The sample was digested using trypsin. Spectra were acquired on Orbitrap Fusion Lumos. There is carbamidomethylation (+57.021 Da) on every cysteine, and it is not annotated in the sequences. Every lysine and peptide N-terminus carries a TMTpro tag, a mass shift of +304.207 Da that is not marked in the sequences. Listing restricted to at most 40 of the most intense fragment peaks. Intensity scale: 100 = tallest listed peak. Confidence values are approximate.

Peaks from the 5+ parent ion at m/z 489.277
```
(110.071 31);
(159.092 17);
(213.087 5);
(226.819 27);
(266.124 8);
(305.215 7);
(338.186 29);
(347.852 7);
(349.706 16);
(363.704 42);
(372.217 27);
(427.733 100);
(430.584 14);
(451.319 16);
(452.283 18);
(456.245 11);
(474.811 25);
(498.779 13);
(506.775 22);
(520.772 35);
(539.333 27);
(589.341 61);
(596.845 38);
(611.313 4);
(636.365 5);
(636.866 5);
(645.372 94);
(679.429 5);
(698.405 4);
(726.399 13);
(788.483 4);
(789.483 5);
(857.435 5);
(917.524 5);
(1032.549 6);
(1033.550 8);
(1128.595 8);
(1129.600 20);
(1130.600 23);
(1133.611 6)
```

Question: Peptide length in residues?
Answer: 14 residues in total.

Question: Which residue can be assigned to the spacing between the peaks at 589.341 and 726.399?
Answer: Gap 137.058: histidine (H), residue mass 137.059.

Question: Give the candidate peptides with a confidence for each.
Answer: FHHQWLPDELRVEK
Conf.: firm, 99%
Other candidates: none in contention

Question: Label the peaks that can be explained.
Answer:
y1 451.319
y3 679.429
y5++ 474.811
y6++ 539.333
y7++ 596.845
y8++ 645.372
y8+++ 430.584
b1 452.283
b2 589.341
b3 726.399
b3++ 363.704
b4++ 427.733
b5++ 520.772
y8-H2O++ 636.365
a3 698.405
int PD 213.087
int HQ 266.124
int PDELR 611.313
H immonium 110.071
W immonium 159.092
whole tag 305.215
y8-H2O++ M+1 636.866